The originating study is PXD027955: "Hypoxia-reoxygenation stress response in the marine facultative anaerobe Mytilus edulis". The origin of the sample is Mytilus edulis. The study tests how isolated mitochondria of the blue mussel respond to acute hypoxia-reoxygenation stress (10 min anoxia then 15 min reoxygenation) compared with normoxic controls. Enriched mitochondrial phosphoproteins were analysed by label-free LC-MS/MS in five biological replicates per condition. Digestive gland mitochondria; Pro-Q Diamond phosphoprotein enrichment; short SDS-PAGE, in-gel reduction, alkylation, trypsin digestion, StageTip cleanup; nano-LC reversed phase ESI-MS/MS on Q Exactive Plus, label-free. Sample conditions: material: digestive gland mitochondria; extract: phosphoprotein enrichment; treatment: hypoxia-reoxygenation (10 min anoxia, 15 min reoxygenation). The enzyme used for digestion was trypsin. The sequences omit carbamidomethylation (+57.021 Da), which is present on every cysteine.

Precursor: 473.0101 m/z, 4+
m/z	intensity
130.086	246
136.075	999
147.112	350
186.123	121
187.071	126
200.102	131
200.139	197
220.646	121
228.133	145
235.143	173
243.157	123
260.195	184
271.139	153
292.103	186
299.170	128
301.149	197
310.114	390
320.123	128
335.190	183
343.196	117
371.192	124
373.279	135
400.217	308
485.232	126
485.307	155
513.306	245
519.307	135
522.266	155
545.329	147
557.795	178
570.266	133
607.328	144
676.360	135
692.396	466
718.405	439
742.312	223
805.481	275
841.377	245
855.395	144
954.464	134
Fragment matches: 130.086 y1-NH3, 136.075 imm(Y), 147.112 y1, 186.123 b2, 260.195 y2, 301.149 b3, 310.114 int. GDH, 320.123 int. FGD, 343.196 int. KDV, 373.279 y3, 400.217 b4, 485.307 a5, 513.306 b5, 545.329 y5, 557.795 y10^2, 607.328 y11^2, 676.360 b6, 692.396 y6, 805.481 y7
Candidate: GKDVLYVGDHIFGDILK 99%
PTMs: none | Formula: C88H137N21O25 | Theoretical neutral mass: 1888.0094 Da | Matched intensity: 58% | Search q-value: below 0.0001 | Source protein: E3.1.3.5 (MEDL_55732, A0A8S3UCL2) | Protein positions: 342-358 | Taxon: Mytilus edulis | Order not fixed by the main ion series: G1-K2, G8-H10, G13-D14